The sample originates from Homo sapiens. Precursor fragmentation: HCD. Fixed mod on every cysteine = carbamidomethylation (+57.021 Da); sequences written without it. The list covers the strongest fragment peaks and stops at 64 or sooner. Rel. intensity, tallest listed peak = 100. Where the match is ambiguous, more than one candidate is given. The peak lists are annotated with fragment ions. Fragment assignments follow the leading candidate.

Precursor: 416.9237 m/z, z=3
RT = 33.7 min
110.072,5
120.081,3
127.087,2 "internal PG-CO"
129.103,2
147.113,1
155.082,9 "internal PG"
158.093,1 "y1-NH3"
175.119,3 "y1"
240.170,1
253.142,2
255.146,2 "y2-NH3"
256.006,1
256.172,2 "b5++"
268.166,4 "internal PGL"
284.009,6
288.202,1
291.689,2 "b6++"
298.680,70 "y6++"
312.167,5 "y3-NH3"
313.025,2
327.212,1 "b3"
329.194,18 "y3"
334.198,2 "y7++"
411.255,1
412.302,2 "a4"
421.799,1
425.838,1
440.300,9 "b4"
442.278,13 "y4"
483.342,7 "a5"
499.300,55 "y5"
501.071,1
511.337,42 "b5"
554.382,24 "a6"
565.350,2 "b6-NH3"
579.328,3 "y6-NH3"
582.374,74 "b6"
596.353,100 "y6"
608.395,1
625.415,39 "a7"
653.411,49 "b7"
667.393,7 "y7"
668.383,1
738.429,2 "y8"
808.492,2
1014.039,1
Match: RGLLAAAPGLGPR (0.99)
Modifications: none
Formula: C55H97N19O14
Error: +2.4 ppm
Protein match: Uncharacterized protein CXorf38 (CXorf38, Q8TB03)
Location: 45-57
Measured neutral mass: 1247.749 Da
Order not fixed by the main ion series: R1-L3, G11-P12